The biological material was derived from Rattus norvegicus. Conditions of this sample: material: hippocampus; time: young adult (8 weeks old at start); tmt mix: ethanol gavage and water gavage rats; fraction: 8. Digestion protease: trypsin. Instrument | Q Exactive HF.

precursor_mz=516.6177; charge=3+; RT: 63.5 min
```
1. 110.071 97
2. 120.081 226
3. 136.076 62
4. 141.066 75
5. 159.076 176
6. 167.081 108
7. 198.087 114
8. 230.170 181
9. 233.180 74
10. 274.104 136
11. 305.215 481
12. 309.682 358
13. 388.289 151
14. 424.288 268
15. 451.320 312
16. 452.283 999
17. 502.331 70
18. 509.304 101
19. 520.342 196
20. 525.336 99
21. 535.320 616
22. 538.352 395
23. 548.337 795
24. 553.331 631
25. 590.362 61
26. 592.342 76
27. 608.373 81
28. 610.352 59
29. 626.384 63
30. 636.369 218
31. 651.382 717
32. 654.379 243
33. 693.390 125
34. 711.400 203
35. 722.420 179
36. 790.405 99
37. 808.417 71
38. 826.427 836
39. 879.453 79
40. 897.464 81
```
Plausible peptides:
#1 (+304.21)-FTTGDAMS(-18.01)K(+304.21) (0.90)
Formula: C56[13C]14H112N12[15N]4O20S | Calculated mass: 1546.8311 Da | Precursor mass error: +0.1 ppm | Intensity explained: 72% | Protein match: Coactosin-like protein (Cotl1, B0BNA5) | Protein positions: 64-72 | Species: Rattus norvegicus | Observed mass: 1546.831 Da
Identified fragments:
```
1. 110.071 97 (?)
2. 120.081 226 (Imm-F)
3. 136.076 62 (?)
4. 141.066 75 (int TG-H2O)
5. 159.076 176 (int TG)
6. 167.081 108 (?)
7. 198.087 114 (?)
8. 230.170 181 (?)
9. 233.180 74 (?)
10. 274.104 136 (int TGD)
11. 305.215 481 (cleaved tag)
12. 309.682 358 (?)
13. 388.289 151 (?)
14. 424.288 268 (a1)
15. 451.320 312 (y1)
16. 452.283 999 (b1)
17. 502.331 70 (y2-H2O)
18. 509.304 101 (?)
19. 520.342 196 (y2)
20. 525.336 99 (a2)
21. 535.320 616 (b2-H2O)
22. 538.352 395 (?)
23. 548.337 795 (?)
24. 553.331 631 (b2)
25. 590.362 61 (?)
26. 592.342 76 (?)
27. 608.373 81 (?)
28. 610.352 59 (?)
29. 626.384 63 (a3)
30. 636.369 218 (b3-H2O)
31. 651.382 717 (y3)
32. 654.379 243 (b3)
33. 693.390 125 (b4-H2O)
34. 711.400 203 (b4)
35. 722.420 179 (y4)
36. 790.405 99 (?)
37. 808.417 71 (b5-H2O)
38. 826.427 836 (b5)
39. 879.453 79 (b6-H2O)
40. 897.464 81 (b6)
```